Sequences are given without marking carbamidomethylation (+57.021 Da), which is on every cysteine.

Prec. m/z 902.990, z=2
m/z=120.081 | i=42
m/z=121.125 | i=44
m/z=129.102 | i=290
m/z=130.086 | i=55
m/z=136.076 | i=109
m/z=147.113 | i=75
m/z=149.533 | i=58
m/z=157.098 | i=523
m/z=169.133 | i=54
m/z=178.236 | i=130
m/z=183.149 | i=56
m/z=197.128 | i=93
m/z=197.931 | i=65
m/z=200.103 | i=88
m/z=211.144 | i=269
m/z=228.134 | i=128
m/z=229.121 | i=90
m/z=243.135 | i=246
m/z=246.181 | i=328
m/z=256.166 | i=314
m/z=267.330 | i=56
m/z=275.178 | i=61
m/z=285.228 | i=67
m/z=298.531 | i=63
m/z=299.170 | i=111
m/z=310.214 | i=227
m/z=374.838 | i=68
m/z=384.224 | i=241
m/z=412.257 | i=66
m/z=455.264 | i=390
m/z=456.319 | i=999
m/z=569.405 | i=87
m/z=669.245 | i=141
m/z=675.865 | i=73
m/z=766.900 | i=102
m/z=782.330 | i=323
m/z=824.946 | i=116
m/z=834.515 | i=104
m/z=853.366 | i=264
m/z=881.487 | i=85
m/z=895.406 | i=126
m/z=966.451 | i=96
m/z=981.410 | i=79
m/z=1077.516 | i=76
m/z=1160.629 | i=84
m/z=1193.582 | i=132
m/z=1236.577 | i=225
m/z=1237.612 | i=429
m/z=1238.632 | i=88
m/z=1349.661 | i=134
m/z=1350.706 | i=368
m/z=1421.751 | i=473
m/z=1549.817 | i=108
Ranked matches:
  [+43.0058]-LVQALCNEHQIPLVK: high, 90%
Modified residues: carbamylation on the N-terminus | Formula: C79H133N23O23S | Theoretical neutral mass: 1803.9665 Da | Intensity explained: 65% | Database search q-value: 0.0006 | Observed mass: 1803.965 Da
Peaks accounted for: 147.113 y1 | 246.181 y2 | 456.319 y4 | 569.405 y5 | 834.515 y7 | 1350.706 y11 | 675.865 y11²⁺ | 1421.751 y12 | 1549.817 y13 | 824.946 y14²⁺ | 157.098 b1 | 256.166 b2 | 384.224 b3 | 455.264 b4 | 1236.577 b10 | 1349.661 b11 | 130.086 y1-NH3 | 766.900 y13-NH3²⁺ | 129.102 a1 | 183.149 internal IP-CO | 200.103 internal QA | 211.144 internal IP | 228.134 internal VQ | 299.170 internal VQA | 310.214 internal PLV | 412.257 internal VQAL

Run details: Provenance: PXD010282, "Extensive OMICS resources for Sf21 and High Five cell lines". The study's record names Spodoptera frugiperda and Trichoplusia ni. Conditions of this sample: strain: High Five; material: cells; extract: tryptic peptides, high pH reversed-phase prefractionated; method: MaxQuant Andromeda peak list, HCD FTMS. The enzyme used for digestion was trypsin. Multiply charged fragments may be listed at their singly charged m/z, since the data were charge-deconvoluted.